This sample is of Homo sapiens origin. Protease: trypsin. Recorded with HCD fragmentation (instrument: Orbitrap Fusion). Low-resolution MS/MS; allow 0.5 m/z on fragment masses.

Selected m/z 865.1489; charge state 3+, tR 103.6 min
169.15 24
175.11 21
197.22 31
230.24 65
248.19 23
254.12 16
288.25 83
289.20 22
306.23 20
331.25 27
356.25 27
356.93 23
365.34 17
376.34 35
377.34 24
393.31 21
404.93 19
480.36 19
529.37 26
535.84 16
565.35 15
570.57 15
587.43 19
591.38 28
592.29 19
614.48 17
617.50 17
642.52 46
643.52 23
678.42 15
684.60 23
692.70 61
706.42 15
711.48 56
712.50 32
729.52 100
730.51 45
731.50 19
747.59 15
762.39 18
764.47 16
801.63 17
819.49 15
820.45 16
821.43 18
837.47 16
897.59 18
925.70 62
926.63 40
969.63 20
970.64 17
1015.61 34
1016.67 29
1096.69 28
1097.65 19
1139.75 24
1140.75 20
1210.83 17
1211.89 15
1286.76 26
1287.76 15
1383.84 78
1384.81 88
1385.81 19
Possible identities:
#1 [+229.1629]-TPTISPVITAPPSSPVLDTSDIR (prob. 99%)
Modifications: a TMT 6/10/11-plex tag on the N-terminus; Elemental formula: C112[13C]4H194N27[15N]O38; Theoretical neutral mass: 2592.4213 Da; Matched intensity: 52%; Cleavages seen: 14 of 22; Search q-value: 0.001; Protein's organism: Homo sapiens; Neutral mass: 2592.425 Da
Ions assigned:
729.52: b5
288.25: y2
1383.84: y13
925.70: b7
692.70: y13^2
711.48: b5-H2O
642.52: b4
730.51: b5+i
926.63: b7+i
1015.61: y9
712.50: b5-H2O+i
591.38: y5
331.25: b1
529.37: b3
1286.76: y12
1139.75: b9
643.52: b4+i
175.11: y1
1140.75: b9+i
897.59: a7
1210.83: b10
614.48: a4
706.42: y6
1287.76: y12+i
570.57: b9^2
819.49: y7
1211.89: b10+i